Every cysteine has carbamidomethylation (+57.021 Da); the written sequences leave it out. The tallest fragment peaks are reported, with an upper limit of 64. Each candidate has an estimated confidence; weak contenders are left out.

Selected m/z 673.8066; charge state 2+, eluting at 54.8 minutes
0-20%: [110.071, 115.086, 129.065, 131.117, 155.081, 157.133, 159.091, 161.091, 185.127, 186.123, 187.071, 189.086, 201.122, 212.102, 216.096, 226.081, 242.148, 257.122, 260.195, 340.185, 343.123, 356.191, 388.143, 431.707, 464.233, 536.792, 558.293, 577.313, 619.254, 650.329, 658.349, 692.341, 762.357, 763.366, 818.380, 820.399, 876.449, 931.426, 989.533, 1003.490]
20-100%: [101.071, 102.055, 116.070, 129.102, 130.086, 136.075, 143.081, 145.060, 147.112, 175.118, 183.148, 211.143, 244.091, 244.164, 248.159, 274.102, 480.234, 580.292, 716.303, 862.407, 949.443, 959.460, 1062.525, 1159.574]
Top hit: SGENPPDGFMAPK
Conf.: very strong
Mods: none | Bond coverage: 7 of 12 | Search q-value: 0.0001 | Protein's organism: Sparus aurata
Assigned peaks: [(102.055, "immonium E"), (129.102, "y1-H2O"), (130.086, "y1-NH3"), (145.060, "b2"), (147.112, "y1"), (244.164, "y2"), (274.102, "b3"), (388.143, "b4"), (431.707, "y8++"), (480.234, "y9++"), (619.254, "internal PDGFMA"), (650.329, "y6"), (862.407, "y8"), (959.460, "y9")]

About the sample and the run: Origin (species): Sparus aurata. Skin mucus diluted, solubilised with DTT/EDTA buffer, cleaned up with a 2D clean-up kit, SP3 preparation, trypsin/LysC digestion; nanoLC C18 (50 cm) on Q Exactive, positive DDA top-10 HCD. The enzyme used for digestion was trypsin. These spectra were measured on Q Exactive.